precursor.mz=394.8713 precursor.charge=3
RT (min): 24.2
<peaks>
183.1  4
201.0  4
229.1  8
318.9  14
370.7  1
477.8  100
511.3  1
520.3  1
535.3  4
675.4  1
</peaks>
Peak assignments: 477.8: y4+, 535.3: y9++, 201.0: b2+ +LS, 183.1: b2-H2O+
Proposed sequence: LSLYDLSDTR (0.90)
Mods: none
Calculated monoisotopic mass: 1181.5928 Da
Precursor error: -0.6 ppm
Intensity explained: 80%
Cleavages seen: 3 of 9
Source protein: RCG63362 (rCG_63362, A6IP33)
Location: 42-51
Precursor neutral mass: 1181.592 Da

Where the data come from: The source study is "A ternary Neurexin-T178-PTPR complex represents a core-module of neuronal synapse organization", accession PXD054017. The study covers Mus musculus and Rattus norvegicus. The sample: material: brain membrane fraction; treatment: control IgG affinity purification; method: Orbitrap Elite, CID top10. The sample was digested using trypsin. Peptide fragmentation: CID. The fragment scans are low resolution (about ±0.5 m/z).